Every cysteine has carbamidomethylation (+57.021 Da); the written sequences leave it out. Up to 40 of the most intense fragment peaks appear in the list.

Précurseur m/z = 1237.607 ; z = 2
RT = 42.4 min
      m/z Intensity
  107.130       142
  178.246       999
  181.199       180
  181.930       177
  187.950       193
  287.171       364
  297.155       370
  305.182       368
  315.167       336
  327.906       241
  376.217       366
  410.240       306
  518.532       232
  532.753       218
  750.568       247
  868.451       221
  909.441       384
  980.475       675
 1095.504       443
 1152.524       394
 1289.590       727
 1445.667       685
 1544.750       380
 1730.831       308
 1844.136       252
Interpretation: GGSIINMASVVGVHGN[Deamidated]AGQANYAASK
Est. probability: 90%
Also possible: none in contention
Modifications: deamidation on N16; Elemental formula: C104H168N32O36S; Monoisotopic mass: 2473.2020 Da; Bonds covered: 11 of 25; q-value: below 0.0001; From protein: 3-oxoacyl-[acyl-carrier-protein] reductase (fabG, A0A0H5BA35); Species: Prevotella intermedia; Observed mass: 2473.199 Da; Residues whose order the peaks leave open: G1-I4, I5-A8, S9-V10, G12-V13, G18-Y22, A24-K26
Annotated peaks: 287.171 is y3-H2O+; 297.155 is b4-H2O+; 305.182 is y3+; 315.167 is b4+; 376.217 is y4+; 410.240 is b5-H2O+; 909.441 is y9+; 980.475 is y10+; 1095.504 is y11+; 1152.524 is y12+; 1289.590 is y13+; 1445.667 is y15+; 1544.750 is y16+; 1730.831 is y18+

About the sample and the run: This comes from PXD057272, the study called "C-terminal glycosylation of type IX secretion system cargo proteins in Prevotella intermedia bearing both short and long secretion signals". The sample material stems from Prevotella intermedia ATCC 25611 = DSM 20706. Conditions of this sample: strain: ATCC 25611; medium: brain-heart infusion and tryptic soy broth with hemin, vitamin K and cysteine; time: 24 h growth. The digesting enzyme was trypsin. Instrument = Orbitrap Fusion Lumos; fragmentation = HCD.